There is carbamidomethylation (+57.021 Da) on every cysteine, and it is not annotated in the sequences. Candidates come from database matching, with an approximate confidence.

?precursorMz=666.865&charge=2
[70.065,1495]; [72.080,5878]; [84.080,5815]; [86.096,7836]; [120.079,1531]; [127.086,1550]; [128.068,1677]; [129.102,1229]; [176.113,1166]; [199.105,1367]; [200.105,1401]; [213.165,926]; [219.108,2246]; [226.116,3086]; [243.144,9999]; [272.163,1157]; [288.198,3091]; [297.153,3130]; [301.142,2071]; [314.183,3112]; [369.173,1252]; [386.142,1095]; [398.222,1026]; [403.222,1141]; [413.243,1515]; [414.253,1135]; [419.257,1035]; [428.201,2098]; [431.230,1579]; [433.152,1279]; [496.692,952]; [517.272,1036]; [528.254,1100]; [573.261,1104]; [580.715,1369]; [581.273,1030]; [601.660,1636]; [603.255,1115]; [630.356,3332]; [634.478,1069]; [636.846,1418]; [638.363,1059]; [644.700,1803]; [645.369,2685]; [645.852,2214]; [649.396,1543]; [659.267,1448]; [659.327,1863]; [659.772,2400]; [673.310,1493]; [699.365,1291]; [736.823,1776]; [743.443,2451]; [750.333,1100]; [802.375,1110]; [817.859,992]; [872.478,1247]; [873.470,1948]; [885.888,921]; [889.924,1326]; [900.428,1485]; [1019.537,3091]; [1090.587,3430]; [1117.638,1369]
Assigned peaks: 288.20 y2 | 517.27 y4 | 630.36 y5 | 743.44 y6 | 872.48 y7 | 1019.54 y8 | 1090.59 y9 | 243.14 b2 | 314.18 b3 | 226.12 b2-NH3 | 297.15 b3-NH3 | 573.26 b5-NH3 | 86.10 imm(L/I) | 120.08 imm(F)
Top candidate: AK(+43.01)AFEIINDLR (prob. 85%)
Calculated monoisotopic mass: 1331.7197 Da
Bonds covered: 7 of 10
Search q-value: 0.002
Precursor neutral mass: 1331.715 Da
Residues the ladder does not order: A1-K2, N8-D9, L10-R11

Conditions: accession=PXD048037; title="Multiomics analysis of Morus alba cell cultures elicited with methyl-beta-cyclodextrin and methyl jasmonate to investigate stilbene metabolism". Source organism: Morus alba. Experimental condition: material: suspension culture cells; extract: total protein, phenol extraction, tryptic digest. Digestion of the proteins employed trypsin. Instrument: 6550 iFunnel Q-TOF LC/MS, CID.